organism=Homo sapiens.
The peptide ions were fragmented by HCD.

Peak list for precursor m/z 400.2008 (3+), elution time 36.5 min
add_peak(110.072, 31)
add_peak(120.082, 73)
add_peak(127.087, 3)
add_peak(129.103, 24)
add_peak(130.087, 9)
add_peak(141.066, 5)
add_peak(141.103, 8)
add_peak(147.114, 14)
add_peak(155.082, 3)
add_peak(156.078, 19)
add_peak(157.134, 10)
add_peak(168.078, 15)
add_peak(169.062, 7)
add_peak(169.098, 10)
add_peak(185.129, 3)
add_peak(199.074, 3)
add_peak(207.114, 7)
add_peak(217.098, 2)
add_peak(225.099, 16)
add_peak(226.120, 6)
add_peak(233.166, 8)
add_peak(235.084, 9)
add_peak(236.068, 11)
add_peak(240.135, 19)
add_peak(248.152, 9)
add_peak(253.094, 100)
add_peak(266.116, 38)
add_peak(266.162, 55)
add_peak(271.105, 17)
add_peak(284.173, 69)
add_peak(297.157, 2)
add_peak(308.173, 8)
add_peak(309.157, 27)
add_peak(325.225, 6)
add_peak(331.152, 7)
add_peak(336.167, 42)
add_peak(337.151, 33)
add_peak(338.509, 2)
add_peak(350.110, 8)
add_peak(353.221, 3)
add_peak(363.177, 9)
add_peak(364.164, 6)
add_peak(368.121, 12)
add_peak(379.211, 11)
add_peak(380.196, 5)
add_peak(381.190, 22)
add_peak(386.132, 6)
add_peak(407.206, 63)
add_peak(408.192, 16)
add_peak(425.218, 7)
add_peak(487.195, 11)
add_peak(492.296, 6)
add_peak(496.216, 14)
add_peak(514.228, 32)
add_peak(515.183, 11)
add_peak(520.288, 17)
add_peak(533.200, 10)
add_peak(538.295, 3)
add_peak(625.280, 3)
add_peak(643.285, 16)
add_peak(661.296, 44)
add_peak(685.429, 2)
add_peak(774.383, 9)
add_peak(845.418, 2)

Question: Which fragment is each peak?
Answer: 110.072 [immonium H], 120.082 [immonium F], 127.087 [int. GP-CO], 129.103 [y1-H2O], 130.087 [y1-NH3], 141.103 [int. PA-CO], 147.114 [y1], 155.082 [int. GP], 157.134 [int. AL-CO], 168.078 [b2-H2O], 169.062 [b2-NH3], 169.098 [int. PA], 185.129 [int. AL], 225.099 [int. DH-CO], 226.120 [int. GPA], 240.135 [int. PAA], 253.094 [int. DH], 266.116 [b3-NH3], 266.162 [y2-H2O], 284.173 [y2], 297.157 [int. GPAA], 331.152 [y5(2+)], 336.167 [b4-H2O], 337.151 [b4-NH3], 338.509 [y9(3+)], 353.221 [int. PAAL], 368.121 [int. DDH], 381.190 [y3-H2O], 407.206 [b5-H2O], 408.192 [b5-NH3], 425.218 [b5], 496.216 [y4-H2O], 514.228 [y4], 520.288 [b6-H2O], 538.295 [b6], 643.285 [y5-H2O], 661.296 [y5], 774.383 [y6], 845.418 [y7]

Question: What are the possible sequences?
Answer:
* QGPAALFDDHK	confident, 99%